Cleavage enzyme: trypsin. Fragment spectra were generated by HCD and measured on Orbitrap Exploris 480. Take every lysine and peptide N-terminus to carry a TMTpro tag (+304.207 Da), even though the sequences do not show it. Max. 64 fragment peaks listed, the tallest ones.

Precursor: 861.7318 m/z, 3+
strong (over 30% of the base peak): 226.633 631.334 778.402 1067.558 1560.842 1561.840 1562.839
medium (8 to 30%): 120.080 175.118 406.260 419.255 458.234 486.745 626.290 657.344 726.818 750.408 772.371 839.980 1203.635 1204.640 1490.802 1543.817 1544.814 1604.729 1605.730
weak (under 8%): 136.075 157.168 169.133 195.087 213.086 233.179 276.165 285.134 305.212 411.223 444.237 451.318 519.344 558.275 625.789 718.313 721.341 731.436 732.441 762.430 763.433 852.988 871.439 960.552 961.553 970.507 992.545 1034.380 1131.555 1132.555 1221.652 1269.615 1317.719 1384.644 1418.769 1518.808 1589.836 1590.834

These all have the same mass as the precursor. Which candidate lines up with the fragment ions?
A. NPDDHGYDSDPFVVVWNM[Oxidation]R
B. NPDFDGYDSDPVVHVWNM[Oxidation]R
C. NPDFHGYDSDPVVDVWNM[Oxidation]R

NPDFHGYDSDPVVDVWNM[Oxidation]R, option C.

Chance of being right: 98%
Assigned peaks: imm F = 120.080; imm Y = 136.075; y1+ = 175.118; cleaved tag = 305.212; internal DPVV = 411.223; b1+ = 419.255; b5++ = 458.234; b6++ = 486.745; y4-CH4SO+ = 558.275; b8++ = 625.789; b8++ M+1 = 626.290; b3+ = 631.334; y5-CH4SO+ = 657.344; y5+ = 721.341; b10++ = 726.818; a4+ = 750.408; y6-CH4SO+ = 772.371; b4+ = 778.402; y7-CH4SO+ = 871.439; y8-CH4SO+ = 970.507; y9-CH4SO+ = 1067.558; y9+ = 1131.555; y9+ M+1 = 1132.555; y11-CH4SO+ = 1269.615; y12-CH4SO+ = 1384.644; y14-CH4SO+ = 1604.729; y14-CH4SO+ M+1 = 1605.730